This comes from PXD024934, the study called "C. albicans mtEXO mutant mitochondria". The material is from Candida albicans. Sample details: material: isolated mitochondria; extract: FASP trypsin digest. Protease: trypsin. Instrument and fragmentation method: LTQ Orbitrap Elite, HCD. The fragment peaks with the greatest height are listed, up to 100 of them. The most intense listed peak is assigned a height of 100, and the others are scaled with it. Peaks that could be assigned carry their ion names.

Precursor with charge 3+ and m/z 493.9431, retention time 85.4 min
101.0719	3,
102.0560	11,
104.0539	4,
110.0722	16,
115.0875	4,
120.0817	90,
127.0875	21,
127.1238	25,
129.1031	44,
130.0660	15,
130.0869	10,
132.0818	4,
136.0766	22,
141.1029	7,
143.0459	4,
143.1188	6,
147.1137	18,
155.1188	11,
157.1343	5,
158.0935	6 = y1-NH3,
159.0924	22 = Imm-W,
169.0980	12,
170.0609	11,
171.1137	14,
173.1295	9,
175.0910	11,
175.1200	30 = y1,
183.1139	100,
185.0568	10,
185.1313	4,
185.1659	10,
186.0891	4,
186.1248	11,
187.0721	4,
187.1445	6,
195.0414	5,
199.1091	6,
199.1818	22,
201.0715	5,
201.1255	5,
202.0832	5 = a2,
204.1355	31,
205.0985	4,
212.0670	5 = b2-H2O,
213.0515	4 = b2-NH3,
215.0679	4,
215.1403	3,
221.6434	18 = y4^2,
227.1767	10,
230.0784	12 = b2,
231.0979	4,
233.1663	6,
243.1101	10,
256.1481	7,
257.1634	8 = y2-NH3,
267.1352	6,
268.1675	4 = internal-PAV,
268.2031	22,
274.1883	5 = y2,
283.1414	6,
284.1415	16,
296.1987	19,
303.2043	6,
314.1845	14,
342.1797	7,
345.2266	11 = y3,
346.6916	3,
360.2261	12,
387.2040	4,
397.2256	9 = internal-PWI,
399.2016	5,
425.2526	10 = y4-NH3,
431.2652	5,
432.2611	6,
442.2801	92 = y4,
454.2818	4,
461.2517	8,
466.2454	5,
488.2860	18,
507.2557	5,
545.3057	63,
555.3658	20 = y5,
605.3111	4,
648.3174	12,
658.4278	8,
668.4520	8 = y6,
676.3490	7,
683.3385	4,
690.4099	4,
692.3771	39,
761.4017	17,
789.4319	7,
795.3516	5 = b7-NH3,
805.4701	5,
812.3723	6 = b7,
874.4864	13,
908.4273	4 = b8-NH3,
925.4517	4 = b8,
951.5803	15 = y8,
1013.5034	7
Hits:
* DNNGKPWILPAVR - confident, 99%
Precursor error: +5.4 ppm | Matched intensity: 23% | Cleavages seen: 8 of 12 | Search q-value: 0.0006 | From protein: Aspartate aminotransferase (AAT21, Q59N40) | Location: 40-52 | Order not fixed by the main ion series: D1-N2, N3-K5, P6-W7